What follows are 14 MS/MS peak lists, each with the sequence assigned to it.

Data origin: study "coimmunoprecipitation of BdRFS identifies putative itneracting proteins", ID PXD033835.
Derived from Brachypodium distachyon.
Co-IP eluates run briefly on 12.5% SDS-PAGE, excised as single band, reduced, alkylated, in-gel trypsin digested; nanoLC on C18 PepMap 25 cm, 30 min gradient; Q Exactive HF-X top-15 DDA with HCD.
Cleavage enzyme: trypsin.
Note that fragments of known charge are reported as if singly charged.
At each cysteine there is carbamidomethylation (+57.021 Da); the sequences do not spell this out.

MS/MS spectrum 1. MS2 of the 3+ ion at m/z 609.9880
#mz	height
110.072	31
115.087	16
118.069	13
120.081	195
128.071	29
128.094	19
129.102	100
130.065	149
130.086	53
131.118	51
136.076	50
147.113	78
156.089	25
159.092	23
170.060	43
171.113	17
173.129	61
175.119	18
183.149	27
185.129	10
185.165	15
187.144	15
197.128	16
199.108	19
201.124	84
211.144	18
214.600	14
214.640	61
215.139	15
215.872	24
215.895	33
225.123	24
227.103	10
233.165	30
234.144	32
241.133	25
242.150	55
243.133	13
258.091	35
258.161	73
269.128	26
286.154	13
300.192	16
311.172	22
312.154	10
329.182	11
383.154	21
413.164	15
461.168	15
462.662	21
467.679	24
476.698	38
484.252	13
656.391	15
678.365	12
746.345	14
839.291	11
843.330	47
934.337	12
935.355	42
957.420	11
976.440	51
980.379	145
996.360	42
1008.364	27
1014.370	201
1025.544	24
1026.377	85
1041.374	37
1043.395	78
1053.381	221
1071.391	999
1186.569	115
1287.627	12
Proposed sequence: LQSIVTPLTEFDHAEK
Certainty: 99%
Lower-ranked matches: none found
Theoretical neutral mass: 1826.9414 Da
Intensity explained: 19%
Bond coverage: 8 of 15
Observed mass: 1826.942 Da
Stretches of unproven order: L1-Q2, I4-V5, P7-L8, T9-E10, F11-D12, H13-E15
Peaks accounted for: Imm-F at 120.08; y10 at 1186.57; y1-H2O at 129.10; y1 at 147.11; b2 at 242.15; y1-NH3 at 130.09; y8 at 976.44; Imm-H at 110.07; b2-NH3 at 225.12; b3-H2O at 311.17; y6 at 746.35; y4 at 484.25; y11 at 1287.63; b3 at 329.18; b3-NH3 at 312.15

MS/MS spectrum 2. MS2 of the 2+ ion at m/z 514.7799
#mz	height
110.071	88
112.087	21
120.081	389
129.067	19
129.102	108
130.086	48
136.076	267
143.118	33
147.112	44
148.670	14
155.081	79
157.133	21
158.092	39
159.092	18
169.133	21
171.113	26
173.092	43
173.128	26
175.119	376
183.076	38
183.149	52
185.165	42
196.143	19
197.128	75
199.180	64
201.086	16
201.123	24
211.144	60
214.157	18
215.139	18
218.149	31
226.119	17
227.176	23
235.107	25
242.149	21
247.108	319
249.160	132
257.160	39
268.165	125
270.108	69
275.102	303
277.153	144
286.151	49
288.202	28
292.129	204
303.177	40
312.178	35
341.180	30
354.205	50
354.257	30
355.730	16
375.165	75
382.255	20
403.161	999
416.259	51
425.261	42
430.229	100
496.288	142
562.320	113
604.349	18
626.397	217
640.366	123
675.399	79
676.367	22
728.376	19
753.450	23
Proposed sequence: (pyro)-QYQLPLQR
Certainty: 99%
Lower-ranked matches: none found
Theoretical neutral mass: 1027.5451 Da
Intensity explained: 56%
Bond coverage: 6 of 7
Observed mass: 1027.545 Da
Stretches of unproven order: Q1-Y2
Peaks accounted for: b3 at 403.16; y1 at 175.12; a2 at 247.11; b2 at 275.10; Imm-Y at 136.08; y5 at 626.40; int(YQ) at 292.13; y4-NH3 at 496.29; a3 at 375.17; int(LP) at 211.14; int(LP-CO) at 183.15; y3 at 416.26; y2-NH3 at 286.15; y2 at 303.18; y1-NH3 at 158.09; y4++ at 257.16; Imm-R-NH3 at 112.09; int(QL) at 242.15

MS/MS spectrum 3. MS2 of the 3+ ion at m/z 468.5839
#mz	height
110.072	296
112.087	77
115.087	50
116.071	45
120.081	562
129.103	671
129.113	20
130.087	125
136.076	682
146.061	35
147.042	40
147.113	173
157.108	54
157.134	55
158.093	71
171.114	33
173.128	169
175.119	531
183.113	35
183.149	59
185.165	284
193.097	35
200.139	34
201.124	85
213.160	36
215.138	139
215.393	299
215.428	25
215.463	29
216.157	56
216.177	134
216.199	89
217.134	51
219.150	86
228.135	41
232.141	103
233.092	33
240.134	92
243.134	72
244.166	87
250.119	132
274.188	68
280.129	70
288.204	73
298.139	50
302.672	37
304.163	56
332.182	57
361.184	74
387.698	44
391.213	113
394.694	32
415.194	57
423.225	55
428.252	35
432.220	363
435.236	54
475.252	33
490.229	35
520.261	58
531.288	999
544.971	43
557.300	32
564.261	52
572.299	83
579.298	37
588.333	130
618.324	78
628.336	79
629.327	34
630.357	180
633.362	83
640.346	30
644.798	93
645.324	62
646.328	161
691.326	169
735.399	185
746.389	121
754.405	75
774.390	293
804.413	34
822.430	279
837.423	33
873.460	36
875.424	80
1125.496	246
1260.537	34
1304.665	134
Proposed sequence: VFRENQVVQER
Certainty: 99%
Lower-ranked matches: none found
Theoretical neutral mass: 1402.7317 Da
Intensity explained: 34%
Bond coverage: 7 of 10
Observed mass: 1402.730 Da
Stretches of unproven order: F2-N5
Peaks accounted for: y4 at 531.29; Imm-F at 120.08; y1 at 175.12; y3 at 432.22; b6 at 774.39; y5 at 630.36; b5 at 646.33; y10 at 1304.67; a2 at 219.15; Imm-R-NH3 at 112.09; y1-NH3 at 158.09; y3-NH3 at 415.19; y2 at 304.16; y1-H2O at 157.11; b6++ at 387.70; b7 at 873.46; Imm-R at 129.11

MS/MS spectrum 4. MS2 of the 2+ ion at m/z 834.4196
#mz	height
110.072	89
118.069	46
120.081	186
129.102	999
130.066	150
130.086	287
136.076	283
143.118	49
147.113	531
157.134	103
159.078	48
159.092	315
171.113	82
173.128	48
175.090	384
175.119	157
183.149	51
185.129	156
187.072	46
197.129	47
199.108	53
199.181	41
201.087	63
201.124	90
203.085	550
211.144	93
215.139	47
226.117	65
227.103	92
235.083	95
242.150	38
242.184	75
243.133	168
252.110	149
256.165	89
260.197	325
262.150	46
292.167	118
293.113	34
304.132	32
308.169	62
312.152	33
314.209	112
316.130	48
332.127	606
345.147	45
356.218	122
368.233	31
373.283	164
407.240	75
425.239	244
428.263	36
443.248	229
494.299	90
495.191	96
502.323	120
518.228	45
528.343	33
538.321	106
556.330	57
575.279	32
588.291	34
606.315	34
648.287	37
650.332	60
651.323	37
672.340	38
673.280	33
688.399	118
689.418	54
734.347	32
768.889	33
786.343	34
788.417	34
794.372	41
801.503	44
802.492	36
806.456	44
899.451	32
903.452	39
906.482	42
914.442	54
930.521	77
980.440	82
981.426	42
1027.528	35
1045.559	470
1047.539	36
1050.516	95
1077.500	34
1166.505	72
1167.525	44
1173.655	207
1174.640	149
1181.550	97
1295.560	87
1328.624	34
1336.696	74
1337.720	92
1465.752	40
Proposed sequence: MAEYKDELWELLK
Certainty: 99%
Lower-ranked matches: none found
Theoretical neutral mass: 1666.8276 Da
Intensity explained: 59%
Bond coverage: 11 of 12
Observed mass: 1666.825 Da
Stretches of unproven order: E7-L8
Peaks accounted for: y1-H2O at 129.10; b3 at 332.13; b2 at 203.09; y1 at 147.11; y8 at 1045.56; a2 at 175.09; y2 at 260.20; Imm-W at 159.09; y1-NH3 at 130.09; Imm-Y at 136.08; y9 at 1173.66; int(EL) at 243.13; y3 at 373.28; int(ELL) at 356.22; y4 at 502.32; int(YK) at 292.17; y5 at 688.40; b4 at 495.19; b10 at 1295.56; b8 at 980.44; y7 at 930.52; y2-H2O at 242.18; y10 at 1336.70; b9 at 1166.51; int(AE) at 201.09; int(WE) at 316.13; int(EL-CO) at 215.14; y11 at 1465.75; b10++ at 648.29; y8-H2O at 1027.53; int(EY) at 293.11; y12++ at 768.89; a3 at 304.13

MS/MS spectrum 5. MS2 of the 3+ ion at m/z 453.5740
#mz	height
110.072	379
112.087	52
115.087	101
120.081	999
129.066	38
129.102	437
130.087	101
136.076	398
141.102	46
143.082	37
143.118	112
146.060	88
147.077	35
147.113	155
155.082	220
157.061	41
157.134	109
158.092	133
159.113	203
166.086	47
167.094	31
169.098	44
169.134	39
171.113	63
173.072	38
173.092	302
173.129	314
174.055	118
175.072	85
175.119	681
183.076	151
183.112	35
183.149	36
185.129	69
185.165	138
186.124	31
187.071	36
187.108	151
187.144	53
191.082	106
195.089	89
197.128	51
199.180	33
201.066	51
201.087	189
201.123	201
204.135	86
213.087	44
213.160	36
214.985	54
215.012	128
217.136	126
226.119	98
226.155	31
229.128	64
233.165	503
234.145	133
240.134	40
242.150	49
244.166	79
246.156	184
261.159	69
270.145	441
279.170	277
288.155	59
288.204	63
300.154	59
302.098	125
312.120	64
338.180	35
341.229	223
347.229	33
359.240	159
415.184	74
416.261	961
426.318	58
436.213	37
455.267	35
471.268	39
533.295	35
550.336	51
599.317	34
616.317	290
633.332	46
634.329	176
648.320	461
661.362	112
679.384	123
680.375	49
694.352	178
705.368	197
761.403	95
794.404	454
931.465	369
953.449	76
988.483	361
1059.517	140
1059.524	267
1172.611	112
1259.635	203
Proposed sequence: VSLAGHDEYIVR
Certainty: 99%
Lower-ranked matches: none found
Theoretical neutral mass: 1357.6990 Da
Intensity explained: 27%
Bond coverage: 9 of 11
Observed mass: 1357.700 Da
Stretches of unproven order: Y9-V11
Peaks accounted for: y1 at 175.12; y6 at 794.40; Imm-Y at 136.08; Imm-H at 110.07; y7 at 931.47; y8 at 988.48; y9 at 1059.52; a2 at 159.11; y11 at 1259.64; b2 at 187.11; y1-NH3 at 158.09; y5 at 679.38; y5-H2O at 661.36; y10 at 1172.61; Imm-R-NH3 at 112.09; y4 at 550.34; int(LAG) at 242.15; b2-H2O at 169.10

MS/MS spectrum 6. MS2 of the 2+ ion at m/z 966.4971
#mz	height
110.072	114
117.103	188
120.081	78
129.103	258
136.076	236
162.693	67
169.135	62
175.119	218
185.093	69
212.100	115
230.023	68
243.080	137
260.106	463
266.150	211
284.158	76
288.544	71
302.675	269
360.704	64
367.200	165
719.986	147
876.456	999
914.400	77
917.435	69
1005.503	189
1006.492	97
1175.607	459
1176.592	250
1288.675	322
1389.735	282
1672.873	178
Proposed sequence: VCPSVTLGLEPGEAFTVR
Certainty: 90%
Lower-ranked matches: none found
Theoretical neutral mass: 1930.9822 Da
Intensity explained: 59%
Bond coverage: 7 of 17
Observed mass: 1930.980 Da
Stretches of unproven order: V1-C2, P3-V5, G8-L9, P11-V17
Peaks accounted for: y8 at 876.46; b2 at 260.11; y11 at 1175.61; y12 at 1288.68; y13 at 1389.74; y1 at 175.12; int(PSV-H2O) at 266.15; y9 at 1005.50; y16 at 1672.87; Imm-F at 120.08; int(PSV) at 284.16; int(PS) at 185.09

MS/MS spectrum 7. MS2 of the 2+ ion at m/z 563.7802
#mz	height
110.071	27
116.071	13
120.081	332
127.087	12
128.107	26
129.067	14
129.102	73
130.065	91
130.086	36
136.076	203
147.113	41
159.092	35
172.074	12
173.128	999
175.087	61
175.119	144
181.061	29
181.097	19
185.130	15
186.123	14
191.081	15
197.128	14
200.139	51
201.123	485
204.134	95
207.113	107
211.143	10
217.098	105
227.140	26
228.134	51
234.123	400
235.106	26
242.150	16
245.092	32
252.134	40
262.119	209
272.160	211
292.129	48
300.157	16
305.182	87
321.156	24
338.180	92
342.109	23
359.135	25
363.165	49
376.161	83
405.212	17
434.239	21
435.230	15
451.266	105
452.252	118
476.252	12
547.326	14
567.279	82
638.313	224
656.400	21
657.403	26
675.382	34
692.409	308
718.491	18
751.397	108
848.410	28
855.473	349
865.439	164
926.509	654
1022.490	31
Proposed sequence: NFNIADFTGK
Certainty: 99%
Lower-ranked matches: none found
Theoretical neutral mass: 1125.5455 Da
Intensity explained: 32%
Bond coverage: 8 of 9
Observed mass: 1125.546 Da
Stretches of unproven order: N1-F2
Peaks accounted for: a2 at 234.12; Imm-F at 120.08; y6 at 638.31; b2 at 262.12; y8 at 865.44; y4 at 452.25; y7 at 751.40; y2 at 204.13; y3 at 305.18; b3 at 376.16; y5 at 567.28; y1-H2O at 129.10; y1 at 147.11; y1-NH3 at 130.09; b2-NH3 at 245.09; y8-NH3 at 848.41; b3-NH3 at 359.14; y4-H2O at 434.24; int(IAD) at 300.16; y4-NH3 at 435.23; y2-H2O at 186.12

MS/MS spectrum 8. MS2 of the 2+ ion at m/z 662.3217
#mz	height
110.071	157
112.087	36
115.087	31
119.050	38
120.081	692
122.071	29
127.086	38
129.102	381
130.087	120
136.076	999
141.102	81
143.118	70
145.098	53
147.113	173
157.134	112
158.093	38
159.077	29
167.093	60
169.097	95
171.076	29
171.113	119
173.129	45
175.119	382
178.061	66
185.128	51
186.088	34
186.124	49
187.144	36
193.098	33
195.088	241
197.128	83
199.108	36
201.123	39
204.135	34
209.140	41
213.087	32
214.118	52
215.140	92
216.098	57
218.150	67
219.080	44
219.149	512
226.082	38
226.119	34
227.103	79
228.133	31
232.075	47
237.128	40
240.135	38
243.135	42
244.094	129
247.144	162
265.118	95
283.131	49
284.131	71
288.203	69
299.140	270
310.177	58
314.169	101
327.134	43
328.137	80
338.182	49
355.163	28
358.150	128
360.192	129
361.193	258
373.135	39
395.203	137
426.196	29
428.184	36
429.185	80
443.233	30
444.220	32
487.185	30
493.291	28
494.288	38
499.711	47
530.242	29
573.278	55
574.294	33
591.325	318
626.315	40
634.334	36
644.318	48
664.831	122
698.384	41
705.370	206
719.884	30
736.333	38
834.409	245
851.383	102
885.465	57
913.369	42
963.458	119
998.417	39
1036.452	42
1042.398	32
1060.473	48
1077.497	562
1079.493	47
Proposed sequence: FVNEENPVGYR
Certainty: 99%
Lower-ranked matches: none found
Theoretical neutral mass: 1322.6255 Da
Intensity explained: 49%
Bond coverage: 8 of 10
Observed mass: 1322.629 Da
Stretches of unproven order: F1-V2, P7-V8
Peaks accounted for: Imm-Y at 136.08; Imm-F at 120.08; y9 at 1077.50; a2 at 219.15; y1 at 175.12; y5 at 591.33; y7 at 834.41; y6 at 705.37; b2 at 247.14; y3 at 395.20; int(NE) at 244.09; y8 at 963.46; int(PV) at 197.13; int(NE-CO) at 216.10; int(VN) at 214.12; y2 at 338.18; int(VN-CO) at 186.12; y9-NH3 at 1060.47; int(NEE) at 373.14; int(NE-H2O) at 226.08; y1-NH3 at 158.09; Imm-R-NH3 at 112.09; y5-NH3 at 574.29; y9-H2O++ at 530.24

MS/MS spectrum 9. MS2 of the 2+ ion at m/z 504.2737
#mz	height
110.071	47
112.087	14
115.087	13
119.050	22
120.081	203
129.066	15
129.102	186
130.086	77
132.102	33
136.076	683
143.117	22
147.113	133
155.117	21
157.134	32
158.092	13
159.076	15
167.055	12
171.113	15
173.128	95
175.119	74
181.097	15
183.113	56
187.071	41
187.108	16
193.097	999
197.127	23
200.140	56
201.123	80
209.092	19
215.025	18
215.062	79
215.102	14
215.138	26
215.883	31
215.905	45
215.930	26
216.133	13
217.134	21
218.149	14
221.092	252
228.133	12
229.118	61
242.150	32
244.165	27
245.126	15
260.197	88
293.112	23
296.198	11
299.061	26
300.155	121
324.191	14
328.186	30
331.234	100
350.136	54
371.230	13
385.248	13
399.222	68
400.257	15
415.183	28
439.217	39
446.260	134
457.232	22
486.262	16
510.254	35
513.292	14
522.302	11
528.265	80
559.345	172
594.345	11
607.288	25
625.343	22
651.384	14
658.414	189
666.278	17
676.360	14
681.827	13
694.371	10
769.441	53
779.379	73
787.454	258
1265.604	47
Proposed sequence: GYEVIDAIK
Certainty: 99%
Lower-ranked matches: none found
Theoretical neutral mass: 1006.5335 Da
Intensity explained: 69%
Bond coverage: 7 of 8
Observed mass: 1006.533 Da
Stretches of unproven order: G1-Y2
Peaks accounted for: a2 at 193.10; Imm-Y at 136.08; y7 at 787.45; b2 at 221.09; y6 at 658.41; y1-H2O at 129.10; y5 at 559.35; y4 at 446.26; y1 at 147.11; int(IDA) at 300.16; y3 at 331.23; y2 at 260.20; int(EV-CO) at 201.12; y1-NH3 at 130.09; int(VIDA) at 399.22; int(EV) at 229.12; b3 at 350.14; y7-H2O at 769.44; int(DA) at 187.07; int(VID) at 328.19; int(YE) at 293.11; int(EVID) at 457.23; int(DA-CO) at 159.08

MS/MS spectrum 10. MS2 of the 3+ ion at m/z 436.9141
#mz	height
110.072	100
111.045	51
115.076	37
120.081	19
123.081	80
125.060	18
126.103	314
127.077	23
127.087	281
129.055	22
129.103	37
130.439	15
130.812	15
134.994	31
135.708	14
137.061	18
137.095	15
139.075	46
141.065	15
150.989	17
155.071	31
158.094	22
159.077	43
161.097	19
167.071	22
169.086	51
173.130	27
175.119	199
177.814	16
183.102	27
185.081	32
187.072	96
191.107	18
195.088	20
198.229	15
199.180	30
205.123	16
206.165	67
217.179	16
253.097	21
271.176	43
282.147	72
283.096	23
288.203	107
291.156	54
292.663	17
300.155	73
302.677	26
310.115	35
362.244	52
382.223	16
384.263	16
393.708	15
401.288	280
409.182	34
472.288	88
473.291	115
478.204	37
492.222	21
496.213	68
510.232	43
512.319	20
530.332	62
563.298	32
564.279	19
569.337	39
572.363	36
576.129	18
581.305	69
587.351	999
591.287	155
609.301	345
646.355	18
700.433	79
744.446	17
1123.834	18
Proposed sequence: VGHDSLIGEIIR
Certainty: 99%
Lower-ranked matches: none found
Theoretical neutral mass: 1307.7197 Da
Intensity explained: 60%
Bond coverage: 8 of 11
Observed mass: 1307.720 Da
Stretches of unproven order: V1-D4
Peaks accounted for: y5 at 587.35; b6 at 609.30; y3 at 401.29; y1 at 175.12; b6-H2O at 591.29; y2 at 288.20; Imm-H at 110.07; int(GE) at 187.07; y6 at 700.43; int(IGE) at 300.16; int(IGE-H2O) at 282.15; a6 at 581.31; b5 at 496.21; y4 at 530.33; y2-NH3 at 271.18; int(GE-CO) at 159.08; y5-H2O at 569.34; b5-H2O at 478.20; a2 at 129.10; int(GHD) at 310.12; b4 at 409.18; y1-NH3 at 158.09; int(GH) at 195.09; y4-H2O at 512.32; y3-NH3 at 384.26

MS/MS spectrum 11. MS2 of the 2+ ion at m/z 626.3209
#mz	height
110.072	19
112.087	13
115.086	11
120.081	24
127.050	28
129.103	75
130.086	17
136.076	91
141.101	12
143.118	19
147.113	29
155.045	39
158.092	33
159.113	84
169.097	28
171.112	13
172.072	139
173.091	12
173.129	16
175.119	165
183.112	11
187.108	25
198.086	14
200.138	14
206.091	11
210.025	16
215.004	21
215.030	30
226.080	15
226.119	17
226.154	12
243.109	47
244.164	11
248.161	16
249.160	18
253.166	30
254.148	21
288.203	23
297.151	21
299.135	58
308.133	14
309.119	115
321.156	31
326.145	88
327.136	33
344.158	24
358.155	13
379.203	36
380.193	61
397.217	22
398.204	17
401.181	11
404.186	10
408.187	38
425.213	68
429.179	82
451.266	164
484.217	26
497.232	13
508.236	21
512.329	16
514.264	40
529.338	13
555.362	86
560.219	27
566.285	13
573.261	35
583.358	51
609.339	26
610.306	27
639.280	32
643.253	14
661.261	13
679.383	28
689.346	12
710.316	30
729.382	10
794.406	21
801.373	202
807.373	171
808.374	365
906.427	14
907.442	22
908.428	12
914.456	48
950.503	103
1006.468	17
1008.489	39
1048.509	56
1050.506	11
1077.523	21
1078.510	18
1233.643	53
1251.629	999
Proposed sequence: SVDRDLDIYR
Certainty: 99%
Lower-ranked matches: none found
Theoretical neutral mass: 1250.6255 Da
Intensity explained: 44%
Bond coverage: 7 of 9
Observed mass: 1250.627 Da
Stretches of unproven order: S1-V2, L6-D7
Peaks accounted for: precursor at 1251.63; b7 at 801.37; y1 at 175.12; y3 at 451.27; y7 at 950.50; Imm-Y at 136.08; a2 at 159.11; y8-NH3 at 1048.51; b8 at 914.46; b5 at 573.26; y1-NH3 at 158.09; y2-NH3 at 321.16; y5 at 679.38; b2-H2O at 169.10; b2 at 187.11; y6 at 794.41; b9 at 1077.52; Imm-R-NH3 at 112.09

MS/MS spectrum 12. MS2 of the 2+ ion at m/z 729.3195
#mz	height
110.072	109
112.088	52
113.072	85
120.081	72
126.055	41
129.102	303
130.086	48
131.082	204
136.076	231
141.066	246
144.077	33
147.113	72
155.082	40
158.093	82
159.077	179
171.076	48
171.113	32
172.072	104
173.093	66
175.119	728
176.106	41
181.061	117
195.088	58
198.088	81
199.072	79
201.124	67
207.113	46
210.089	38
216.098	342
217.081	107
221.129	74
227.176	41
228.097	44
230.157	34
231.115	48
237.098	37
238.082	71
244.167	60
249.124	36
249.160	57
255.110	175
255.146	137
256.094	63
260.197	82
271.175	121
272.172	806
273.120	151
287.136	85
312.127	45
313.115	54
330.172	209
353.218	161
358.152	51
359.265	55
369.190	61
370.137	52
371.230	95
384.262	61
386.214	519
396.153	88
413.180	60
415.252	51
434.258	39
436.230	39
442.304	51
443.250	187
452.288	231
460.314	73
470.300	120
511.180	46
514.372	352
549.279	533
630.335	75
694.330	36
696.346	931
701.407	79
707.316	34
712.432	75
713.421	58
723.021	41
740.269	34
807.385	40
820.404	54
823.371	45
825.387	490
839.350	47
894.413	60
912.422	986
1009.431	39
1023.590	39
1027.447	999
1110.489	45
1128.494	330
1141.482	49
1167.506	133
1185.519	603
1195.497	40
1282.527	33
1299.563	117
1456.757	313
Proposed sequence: GTNGTDSEFYNPR
Certainty: 99%
Lower-ranked matches: none found
Theoretical neutral mass: 1456.6219 Da
Intensity explained: 67%
Bond coverage: 11 of 12
Observed mass: 1456.624 Da
Stretches of unproven order: G1-T2
Peaks accounted for: y8 at 1027.45; y7 at 912.42; y5 at 696.35; y2 at 272.17; y1 at 175.12; y10 at 1185.52; y4 at 549.28; y3 at 386.21; y6 at 825.39; int(TN) at 216.10; y9 at 1128.49; b2-H2O at 141.07; Imm-Y at 136.08; a2 at 131.08; b2 at 159.08; b3-H2O at 255.11; b3 at 273.12; y2-NH3 at 255.15; y10-H2O at 1167.51; y11 at 1299.56; int(TD) at 217.08; int(NG) at 172.07; y1-NH3 at 158.09; int(TN-H2O) at 198.09; int(TD-H2O) at 199.07; Imm-F at 120.08; b3-NH3 at 256.09; y3-NH3 at 369.19; y7-H2O at 894.41; b5-H2O at 413.18; b4-NH3 at 313.12; Imm-R-NH3 at 112.09; b4-H2O at 312.13; y9-H2O at 1110.49; y6-H2O at 807.39; y8-H2O at 1009.43; int(NG-CO) at 144.08; y11-NH3 at 1282.53

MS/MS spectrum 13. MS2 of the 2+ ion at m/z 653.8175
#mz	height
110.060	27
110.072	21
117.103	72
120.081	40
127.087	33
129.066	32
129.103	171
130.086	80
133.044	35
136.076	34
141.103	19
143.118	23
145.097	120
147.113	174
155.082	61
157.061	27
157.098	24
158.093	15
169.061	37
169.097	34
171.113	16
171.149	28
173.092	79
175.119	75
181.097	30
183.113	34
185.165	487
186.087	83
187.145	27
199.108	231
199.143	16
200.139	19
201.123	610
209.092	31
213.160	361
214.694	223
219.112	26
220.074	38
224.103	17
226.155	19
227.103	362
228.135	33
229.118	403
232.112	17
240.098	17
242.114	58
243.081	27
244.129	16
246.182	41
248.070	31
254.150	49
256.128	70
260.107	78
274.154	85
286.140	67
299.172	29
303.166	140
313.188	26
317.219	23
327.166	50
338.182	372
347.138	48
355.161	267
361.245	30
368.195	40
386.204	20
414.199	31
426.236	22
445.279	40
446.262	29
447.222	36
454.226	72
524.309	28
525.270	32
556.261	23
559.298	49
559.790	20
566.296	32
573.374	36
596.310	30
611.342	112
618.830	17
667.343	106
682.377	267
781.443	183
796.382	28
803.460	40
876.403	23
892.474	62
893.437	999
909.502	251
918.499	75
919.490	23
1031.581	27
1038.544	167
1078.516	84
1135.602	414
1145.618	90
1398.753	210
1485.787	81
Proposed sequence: DLGQPETLDYR
Certainty: 99%
Lower-ranked matches: none found
Theoretical neutral mass: 1305.6201 Da
Intensity explained: 34%
Bond coverage: 9 of 10
Observed mass: 1305.620 Da
Stretches of unproven order: L8-D9
Peaks accounted for: y7 at 893.44; a2 at 201.12; b2 at 229.12; y2 at 338.18; int(QPE) at 355.16; y5 at 667.34; y9 at 1078.52; y1 at 175.12; b3 at 286.14; y7++ at 447.22; Imm-Y at 136.08; y4 at 566.30; b4 at 414.20; y10++ at 596.31; int(LGQ) at 299.17; y6 at 796.38; y7-NH3 at 876.40; int(PETLD) at 556.26; a4 at 386.20; y1-NH3 at 158.09

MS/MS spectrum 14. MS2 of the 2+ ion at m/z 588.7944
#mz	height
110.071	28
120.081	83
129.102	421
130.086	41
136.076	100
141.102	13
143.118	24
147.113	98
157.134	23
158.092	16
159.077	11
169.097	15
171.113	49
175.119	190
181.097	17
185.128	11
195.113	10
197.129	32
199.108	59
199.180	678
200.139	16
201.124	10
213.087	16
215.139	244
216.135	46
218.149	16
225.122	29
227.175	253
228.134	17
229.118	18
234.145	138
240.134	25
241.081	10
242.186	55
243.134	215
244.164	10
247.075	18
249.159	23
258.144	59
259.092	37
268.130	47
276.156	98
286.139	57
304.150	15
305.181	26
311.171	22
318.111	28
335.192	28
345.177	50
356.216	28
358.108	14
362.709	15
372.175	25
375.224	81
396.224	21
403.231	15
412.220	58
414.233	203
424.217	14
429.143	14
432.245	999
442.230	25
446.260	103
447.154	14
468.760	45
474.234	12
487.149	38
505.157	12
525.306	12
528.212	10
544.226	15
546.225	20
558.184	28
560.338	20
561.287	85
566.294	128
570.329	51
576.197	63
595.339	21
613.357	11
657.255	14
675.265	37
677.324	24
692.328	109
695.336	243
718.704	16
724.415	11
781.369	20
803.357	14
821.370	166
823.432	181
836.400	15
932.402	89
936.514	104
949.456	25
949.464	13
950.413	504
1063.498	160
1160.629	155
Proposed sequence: ILEEMDAVEK
Certainty: 99%
Lower-ranked matches: none found
Theoretical neutral mass: 1175.5744 Da
Intensity explained: 41%
Bond coverage: 9 of 9
Observed mass: 1175.574 Da
Stretches of unproven order: none
Peaks accounted for: a2 at 199.18; y8 at 950.41; y1-H2O at 129.10; b2 at 227.18; y7 at 821.37; y9 at 1063.50; y6 at 692.33; y4 at 446.26; y2 at 276.16; y1 at 147.11; y8-H2O at 932.40; y5 at 561.29; y3 at 375.22; y2-H2O at 258.14; int(DAV) at 286.14; y1-NH3 at 130.09; b3 at 356.22; int(MDA) at 318.11; int(LEE) at 372.18; int(EMDA) at 447.15; y7-H2O at 803.36; int(EEMD) at 505.16